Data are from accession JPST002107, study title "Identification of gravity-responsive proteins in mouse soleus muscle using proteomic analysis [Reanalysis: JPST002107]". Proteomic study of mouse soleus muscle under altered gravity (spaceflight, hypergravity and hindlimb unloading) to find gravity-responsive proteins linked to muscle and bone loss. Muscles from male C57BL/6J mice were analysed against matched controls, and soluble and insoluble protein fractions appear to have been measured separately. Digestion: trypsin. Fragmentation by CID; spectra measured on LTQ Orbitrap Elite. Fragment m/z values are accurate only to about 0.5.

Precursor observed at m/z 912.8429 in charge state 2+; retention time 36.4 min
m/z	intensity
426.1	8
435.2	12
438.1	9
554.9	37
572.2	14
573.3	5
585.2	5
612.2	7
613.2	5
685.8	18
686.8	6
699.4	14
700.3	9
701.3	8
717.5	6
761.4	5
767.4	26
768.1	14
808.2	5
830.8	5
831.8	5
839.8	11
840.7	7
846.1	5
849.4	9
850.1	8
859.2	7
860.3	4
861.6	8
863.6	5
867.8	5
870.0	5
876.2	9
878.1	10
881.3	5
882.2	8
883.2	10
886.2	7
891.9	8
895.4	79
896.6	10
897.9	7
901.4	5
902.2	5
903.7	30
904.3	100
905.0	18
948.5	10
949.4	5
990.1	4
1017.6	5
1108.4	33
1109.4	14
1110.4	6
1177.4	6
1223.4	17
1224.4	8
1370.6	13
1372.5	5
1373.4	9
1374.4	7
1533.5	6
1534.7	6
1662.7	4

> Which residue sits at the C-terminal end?
Lysine (K)

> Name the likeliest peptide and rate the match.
{"QYYFDC(cam)SC(cam)EHC(cam)QK": "very high"}

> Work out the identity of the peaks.
  554.9 y8^2+
  1108.4 y8
  903.7 precursor-H2O^2+
  767.4 y11^2+
  685.8 y10^2+
  1223.4 y9
  699.4 b5-H2O
  1109.4 y8 isotope
  572.2 y4
  1370.6 y10
  435.2 y3
  839.8 b12^2+ or y12-H2O^2+
  948.5 y7
  1373.4 b10-NH3
  438.1 b3-NH3
  1224.4 y9 isotope
  612.2 y9^2+
  859.2 b6-H2O
  1374.4 b10-NH3 isotope
  717.5 b5
  949.4 y7 isotope
  1372.5 b10-H2O
  585.2 b4-NH3
  573.3 y4 isotope

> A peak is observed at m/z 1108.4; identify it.
That's y8 at m/z 1108.4, in other words the last 8 residues (CSCEHCQK), charge 1+.

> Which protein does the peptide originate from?
Histone-lysine N-methyltransferase Smyd1 (Smyd1, P97443), residues 269 to 281.